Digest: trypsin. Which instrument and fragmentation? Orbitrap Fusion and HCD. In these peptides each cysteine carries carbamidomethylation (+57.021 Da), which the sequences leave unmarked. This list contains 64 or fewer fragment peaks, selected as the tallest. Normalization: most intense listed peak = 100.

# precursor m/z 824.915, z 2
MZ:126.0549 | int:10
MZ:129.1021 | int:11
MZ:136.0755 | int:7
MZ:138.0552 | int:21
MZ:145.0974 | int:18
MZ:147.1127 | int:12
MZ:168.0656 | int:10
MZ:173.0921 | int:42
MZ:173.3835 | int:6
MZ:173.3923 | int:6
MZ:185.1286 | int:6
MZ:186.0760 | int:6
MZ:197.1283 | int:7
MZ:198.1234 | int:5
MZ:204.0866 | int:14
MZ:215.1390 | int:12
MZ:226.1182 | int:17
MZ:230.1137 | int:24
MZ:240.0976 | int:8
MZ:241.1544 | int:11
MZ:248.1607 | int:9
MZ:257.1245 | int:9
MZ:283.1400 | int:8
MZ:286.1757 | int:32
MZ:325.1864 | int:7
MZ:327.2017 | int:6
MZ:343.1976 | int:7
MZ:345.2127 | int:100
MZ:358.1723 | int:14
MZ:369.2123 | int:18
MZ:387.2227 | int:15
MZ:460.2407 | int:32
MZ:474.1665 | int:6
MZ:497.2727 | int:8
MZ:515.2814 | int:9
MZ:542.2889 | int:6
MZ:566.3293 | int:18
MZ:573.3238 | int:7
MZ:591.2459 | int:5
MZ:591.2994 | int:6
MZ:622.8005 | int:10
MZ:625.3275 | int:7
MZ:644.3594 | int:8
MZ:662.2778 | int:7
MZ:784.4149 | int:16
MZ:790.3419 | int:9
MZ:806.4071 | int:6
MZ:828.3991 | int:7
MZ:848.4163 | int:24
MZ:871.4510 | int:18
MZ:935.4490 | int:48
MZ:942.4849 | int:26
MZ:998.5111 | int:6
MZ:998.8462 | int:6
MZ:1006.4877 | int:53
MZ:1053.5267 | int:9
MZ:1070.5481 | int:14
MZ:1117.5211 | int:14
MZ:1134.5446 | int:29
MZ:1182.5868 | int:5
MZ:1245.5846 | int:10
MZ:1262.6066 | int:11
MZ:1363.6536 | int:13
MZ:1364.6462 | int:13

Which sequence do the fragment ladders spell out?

With a charge of 2+, the precursor at m/z 824.915 amounts to 1647.815 Da as a neutral molecule.

Reading the y ions from the C-terminus, with water plus a proton (19.018) as the start:
y1 147.1127: +128.0949 = K
y2 248.1607: +101.0480 = T
y3 345.2127: +97.0520 = P
y4 460.2407: +115.0280 = D
y5 573.3238: +113.0831 = L/I
y6 644.3594: +71.0356 = A
y8 848.4163: +204.0569 = a mass that would fit G + M(+15.99)
y9 935.4490: +87.0327 = S
y10 1006.4877: +71.0387 = A
y11 1134.5446: +128.0569 = Q
y12 1262.6066: +128.0620 = Q
y13 1363.6536: +101.0470 = T
Gap between the last y ion and the whole peptide (MH+): 285.17 = a stretch that the mass alone does not identify

b ions read from the N-terminal end; the starting point is a proton (1.007):
b2 173.0921: +172.0848 = a mass that would fit A + T
b3 286.1757: +113.0836 = L/I
b4 387.2227: +101.0470 = T
b5 515.2814: +128.0587 = Q

These steps get as far as [172.0848 Da]LTQQAS[204.0569 Da]ALDPTK, leaving the gaps open. L is written for L/I.

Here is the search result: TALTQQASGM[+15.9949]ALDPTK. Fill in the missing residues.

TA weighs 172.085, for the gap of 172.0848.
GM[+15.9949] weighs 204.057, for the gap of 204.0569.
Calculated mass 1647.814 Da; observed 1647.815 Da.

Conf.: 99%
Fragment assignments: y_1-H2O (129.10); a_2 (145.10); y_1 (147.11); b_2 (173.09); internal AL (185.13); internal LT-H2O (197.13); internal LT (215.14); internal TQ (230.11); y_2 (248.16); internal QQ (257.12); b_3 (286.18); internal LTQ-H2O (325.19); y_3-H2O (327.20); internal LTQ (343.20); y_3 (345.21); internal TQQ (358.17); b_4-H2O (369.21); b_4 (387.22); y_4 (460.24); b_5-H2O (497.27); b_5 (515.28); y_5 (573.32); y_12-H2O++ (622.80); b_6-H2O (625.33); y_6 (644.36); y_8-CH4SO (784.41); y_8 (848.42); y_9-CH4SO (871.45); y_9 (935.45); y_10-CH4SO (942.48); y_10 (1006.49); y_11-CH4SO (1070.55); y_11-NH3 (1117.52); y_11 (1134.54); y_12-NH3 (1245.58); y_12 (1262.61); y_13 (1363.65); y_13 13C (1364.65)